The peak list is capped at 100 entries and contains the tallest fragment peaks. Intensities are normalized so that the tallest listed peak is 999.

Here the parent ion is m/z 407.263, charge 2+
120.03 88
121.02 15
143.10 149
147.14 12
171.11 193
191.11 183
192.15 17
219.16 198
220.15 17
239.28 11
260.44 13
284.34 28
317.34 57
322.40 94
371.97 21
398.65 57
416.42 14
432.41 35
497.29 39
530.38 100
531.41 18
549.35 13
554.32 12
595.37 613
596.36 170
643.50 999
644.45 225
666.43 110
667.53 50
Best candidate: AVINVGLK - confident, 99%
Modifications: none
Calculated mass: 812.5120 Da
Explained intensity: 56%
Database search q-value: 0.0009
Precursor neutral mass: 812.511 Da
Order not shown by the fragments: N4-V5, G6-L7
Identified fragments:
143.10 a2
171.11 b2
284.34 b3
317.34 y3
322.40 y6++
371.97 y7++
497.29 b5
530.38 y5
531.41 y5 iso1
643.50 y6
644.45 y6 iso1
667.53 b7

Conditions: The study covers Bathymodiolus thermophilus and Bathymodiolus azoricus. Recorded for this sample: material: gill tissue. Proteins were subjected to digestion with trypsin. Fragment m/z values are accurate only to about 0.5.